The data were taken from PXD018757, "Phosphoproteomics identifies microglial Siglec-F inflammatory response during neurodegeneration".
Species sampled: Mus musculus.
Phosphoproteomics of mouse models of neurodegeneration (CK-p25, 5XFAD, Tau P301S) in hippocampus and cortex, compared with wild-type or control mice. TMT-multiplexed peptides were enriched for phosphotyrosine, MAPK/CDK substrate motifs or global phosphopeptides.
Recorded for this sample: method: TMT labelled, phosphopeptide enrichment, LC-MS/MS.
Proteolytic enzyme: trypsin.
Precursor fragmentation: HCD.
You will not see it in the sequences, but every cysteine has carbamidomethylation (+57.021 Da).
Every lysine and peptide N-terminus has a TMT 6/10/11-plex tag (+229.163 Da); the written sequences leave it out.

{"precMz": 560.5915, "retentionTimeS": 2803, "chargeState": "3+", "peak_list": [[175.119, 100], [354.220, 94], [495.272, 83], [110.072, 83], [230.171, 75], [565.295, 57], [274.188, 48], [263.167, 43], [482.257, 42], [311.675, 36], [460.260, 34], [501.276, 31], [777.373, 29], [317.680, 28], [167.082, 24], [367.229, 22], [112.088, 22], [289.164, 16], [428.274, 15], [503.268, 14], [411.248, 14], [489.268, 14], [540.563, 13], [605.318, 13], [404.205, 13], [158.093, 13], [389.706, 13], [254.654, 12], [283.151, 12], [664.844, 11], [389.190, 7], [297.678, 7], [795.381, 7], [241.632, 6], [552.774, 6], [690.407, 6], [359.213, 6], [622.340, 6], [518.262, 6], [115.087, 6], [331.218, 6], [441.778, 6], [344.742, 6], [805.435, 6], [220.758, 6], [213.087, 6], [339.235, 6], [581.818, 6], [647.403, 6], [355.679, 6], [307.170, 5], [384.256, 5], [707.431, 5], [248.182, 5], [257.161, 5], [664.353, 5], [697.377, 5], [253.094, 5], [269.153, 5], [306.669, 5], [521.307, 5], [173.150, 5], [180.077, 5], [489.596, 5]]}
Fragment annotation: 175.119 = y1, 331.218 = y2, 428.274 = y3, 263.167 = y4(2+), 367.229 = b1, 482.257 = b2, 241.632 = b2(2+), 158.093 = y1-17, 411.248 = y3-17, 254.654 = y4-17(2+), 297.678 = y5-98(2+), 707.431 = y6-98, 354.220 = y6-98(2+), 460.260 = y8-98(2+), 565.295 = b3-98, 283.151 = b3-98(2+), 777.373 = b5-98, 389.190 = b5-98(2+), 339.235 = a1, 213.087 = int. PD, 110.072 = imm H, 112.088 = imm R-17, 230.171 = whole tag
Ranking:
  HDT(ph)PDLS(ph)PPRR (99%)
Theoretical neutral mass: 1678.7432 Da | Error: +5.6 ppm | Bond coverage: 6 of 10 | Source protein: BUD13 homolog (Bud13, Q8R149) | Species: Mus musculus | Order taken from the database: T3-S7